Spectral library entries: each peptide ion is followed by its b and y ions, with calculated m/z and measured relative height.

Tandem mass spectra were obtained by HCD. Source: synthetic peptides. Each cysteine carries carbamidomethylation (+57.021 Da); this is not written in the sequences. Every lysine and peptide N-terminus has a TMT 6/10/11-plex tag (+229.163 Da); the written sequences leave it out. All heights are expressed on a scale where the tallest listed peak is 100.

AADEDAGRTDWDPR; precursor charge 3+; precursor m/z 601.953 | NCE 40
1. 175.119, 35 (y1)
2. 272.172, 100 (y2)
3. 301.207, 5 (b1)
4. 372.244, 3 (b2)
5. 487.271, 11 (b3)
6. 508.254, 2 (b8^2)
7. 616.291, 15 (b10^2)
8. 709.331, 2 (b11^2)
9. 731.341, 20 (b5)
10. 766.844, 12 (b12^2)
11. 859.399, 2 (b7)

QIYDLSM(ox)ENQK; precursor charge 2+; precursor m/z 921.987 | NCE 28
1. 358.229, 79 (b1)
2. 376.276, 29 (y1)
3. 471.313, 57 (b2)
4. 504.334, 15 (y2)
5. 618.377, 25 (y3)
6. 634.376, 27 (b3)
7. 747.420, 12 (y4)
8. 749.403, 100 (b4)
9. 862.487, 28 (b5)
10. 894.455, 5 (y5)
11. 949.519, 15 (b6)
12. 981.487, 15 (y6)
13. 1094.571, 24 (y7)
14. 1096.555, 2 (b7)
15. 1209.598, 8 (y8)
16. 1225.597, 5 (b8)
17. 1339.640, 2 (b9)
18. 1372.662, 9 (y9)
19. 1467.699, 3 (b10)
20. 1485.746, 6 (y10)

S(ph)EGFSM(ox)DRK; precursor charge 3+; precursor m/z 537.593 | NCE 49
1. 266.692, 61 (y2^2)
2. 324.206, 22 (y3^2)
3. 376.276, 100 (y1)
4. 397.169, 15 (b1)
5. 526.211, 6 (b2)
6. 532.377, 4 (y2)
7. 583.233, 16 (b3)
8. 730.301, 4 (b4)